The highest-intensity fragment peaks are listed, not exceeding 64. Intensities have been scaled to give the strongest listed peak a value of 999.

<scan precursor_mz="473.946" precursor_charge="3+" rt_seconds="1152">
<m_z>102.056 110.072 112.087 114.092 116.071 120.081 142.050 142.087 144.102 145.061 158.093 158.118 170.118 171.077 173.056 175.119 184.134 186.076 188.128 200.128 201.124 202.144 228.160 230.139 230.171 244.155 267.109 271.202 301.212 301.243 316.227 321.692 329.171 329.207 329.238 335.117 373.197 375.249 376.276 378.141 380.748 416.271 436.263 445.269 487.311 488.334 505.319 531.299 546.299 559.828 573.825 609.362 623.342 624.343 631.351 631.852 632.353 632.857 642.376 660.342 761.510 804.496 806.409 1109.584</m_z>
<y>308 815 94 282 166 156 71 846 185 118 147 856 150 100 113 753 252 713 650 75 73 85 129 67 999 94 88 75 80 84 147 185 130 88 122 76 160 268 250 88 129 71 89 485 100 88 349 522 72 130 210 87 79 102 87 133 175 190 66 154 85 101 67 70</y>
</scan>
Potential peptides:
1. (tmt)-VSDEEK(tmt)VR | secure
Theoretical neutral mass: 1418.8135 Da
Bonds covered: 7 of 7
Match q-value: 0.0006
Source protein: F-actin-capping protein subunit alpha-1 (Capza1, P47753)
Residues: 8-15
Precursor neutral mass: 1418.816 Da
Marked peaks: 175.119 y1+ | 316.227 y3++ | 380.748 y4++ | 445.269 y5++ | 546.299 y7++ | 329.238 b1+ | 416.271 b2+ | 531.299 b3+ | 660.342 b4+ | 573.825 b6++ | 158.093 y1-NH3+ | 436.263 y5-H2O++ | 301.243 a1+ | 102.056 Imm-E | 112.087 Imm-R-NH3 | 230.171 intact tag

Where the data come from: The sample material stems from Mus musculus. Recorded for this sample: strain: C57BL/6 background; material: tibialis anterior muscle; health: mixed: healthy and Duchenne muscular dystrophy models; time: 16 weeks of age; multiplexed genotypes: wild type, mdx, mdx52 (3 mice each); fraction: IEF fraction 60. Proteolysis was carried out with trypsin. Which instrument and fragmentation? Q Exactive and HCD.